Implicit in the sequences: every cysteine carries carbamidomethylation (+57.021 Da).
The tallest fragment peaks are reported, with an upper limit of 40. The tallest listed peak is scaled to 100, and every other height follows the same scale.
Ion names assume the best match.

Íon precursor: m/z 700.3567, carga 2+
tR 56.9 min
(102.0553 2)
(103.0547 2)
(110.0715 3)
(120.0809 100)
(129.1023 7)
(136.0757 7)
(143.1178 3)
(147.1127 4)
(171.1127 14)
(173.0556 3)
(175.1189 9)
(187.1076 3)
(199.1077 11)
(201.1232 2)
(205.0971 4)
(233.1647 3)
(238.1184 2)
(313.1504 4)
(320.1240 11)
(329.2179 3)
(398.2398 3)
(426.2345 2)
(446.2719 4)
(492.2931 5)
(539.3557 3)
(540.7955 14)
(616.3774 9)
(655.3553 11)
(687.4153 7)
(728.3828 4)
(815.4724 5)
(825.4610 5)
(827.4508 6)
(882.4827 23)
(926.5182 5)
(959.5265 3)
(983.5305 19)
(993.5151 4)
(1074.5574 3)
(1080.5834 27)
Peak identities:
mz,ion
175.1189,y1
492.2931,y4
655.3553,y5
825.4610,y7
882.4827,y8
983.5305,y9
1080.5834,y10
540.7955,y10++
173.0556,b2
320.1240,b3
143.1178,int GI-CO
171.1127,int GI
199.1077,int PT
205.0971,int GF
313.1504,int PTGG
426.2345,int PTGGI
120.0809,Imm-F
136.0757,Imm-Y
Candidate: DGFPTGGIYGFLR, very high
Modified residues: none | Calculated monoisotopic mass: 1398.6932 Da | Mass error: +4.0 ppm | Explained intensity: 76% | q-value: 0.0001 | Protein match: DNA polymerase I (polA, B5Y8H3) | Position in protein: 27-39 | Taxon: Coprothermobacter proteolyticus | Order taken from the database: D1-G2, G7-I8, G10-L12

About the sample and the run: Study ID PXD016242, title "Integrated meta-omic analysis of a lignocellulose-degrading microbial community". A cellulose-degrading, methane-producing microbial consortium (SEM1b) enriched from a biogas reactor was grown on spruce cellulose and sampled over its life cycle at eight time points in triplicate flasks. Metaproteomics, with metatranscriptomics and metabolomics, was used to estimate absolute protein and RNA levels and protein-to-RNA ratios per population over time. Sample details: organism: SEM1b microbial consortium (Ruminiclostridium thermocellum, Coprothermobacter proteolyticus, Methanothermobacter thermautotrophicus and others); material: cells from culture; medium: spruce cellulose medium; time: 23 h. enzyme=trypsin. Spectra were acquired by HCD fragmentation; the instrument was Q Exactive.